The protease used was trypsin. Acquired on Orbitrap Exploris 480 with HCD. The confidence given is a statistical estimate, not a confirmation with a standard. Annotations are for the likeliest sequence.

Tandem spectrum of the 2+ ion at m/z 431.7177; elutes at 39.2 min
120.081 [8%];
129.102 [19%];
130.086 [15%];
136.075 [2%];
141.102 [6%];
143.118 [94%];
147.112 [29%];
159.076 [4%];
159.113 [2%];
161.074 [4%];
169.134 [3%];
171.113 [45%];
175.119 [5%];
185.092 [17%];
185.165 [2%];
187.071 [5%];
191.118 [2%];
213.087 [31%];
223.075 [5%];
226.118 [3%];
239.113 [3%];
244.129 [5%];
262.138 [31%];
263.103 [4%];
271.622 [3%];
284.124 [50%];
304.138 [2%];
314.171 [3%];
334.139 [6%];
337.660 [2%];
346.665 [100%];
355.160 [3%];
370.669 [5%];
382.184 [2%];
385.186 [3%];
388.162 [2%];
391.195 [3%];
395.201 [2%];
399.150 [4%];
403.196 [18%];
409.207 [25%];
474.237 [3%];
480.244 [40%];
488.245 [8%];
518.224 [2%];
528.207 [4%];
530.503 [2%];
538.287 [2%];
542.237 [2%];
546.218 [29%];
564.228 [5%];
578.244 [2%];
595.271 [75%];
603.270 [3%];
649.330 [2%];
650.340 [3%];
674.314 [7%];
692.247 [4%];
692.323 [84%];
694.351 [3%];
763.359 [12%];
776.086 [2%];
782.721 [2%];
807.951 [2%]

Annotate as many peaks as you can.
y1 147.112; y2 262.138; y3 409.207; y4 480.244; y5 595.271; y6 692.323; y6++ 346.665; y7 763.359; y7++ 382.184; b2 171.113; y1-H2O 129.102; y1-NH3 130.086; y2-H2O 244.129; y3-H2O 391.195; y5-NH3 578.244; y6-H2O 674.314; y6-H2O++ 337.660; a2 143.118; int(DA-CO) 159.076; int(PD-CO) 185.092; int(DA) 187.071; int(PD) 213.087; int(FD) 263.103; int(APD) 284.124; int(DAF) 334.139; int(APDA) 355.160; int(PDAFD) 546.218; Imm-F 120.081

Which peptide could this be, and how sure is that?
VAPDAFDK - secure, 99%

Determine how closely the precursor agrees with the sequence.
A theoretical m/z of 431.7189 puts the error at -2.8 ppm.

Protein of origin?
Eukaryotic translation initiation factor 3 subunit F (AXG93_3719s1290, A0A176VM70), residues 242 to 249.

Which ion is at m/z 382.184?
m/z 382.184 is assigned as y7++, that is, the last 7 residues (APDAFDK), charge 2+.

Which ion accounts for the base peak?
mz=346.665; ion=y6++; description=the last 6 residues (PDAFDK), charge 2+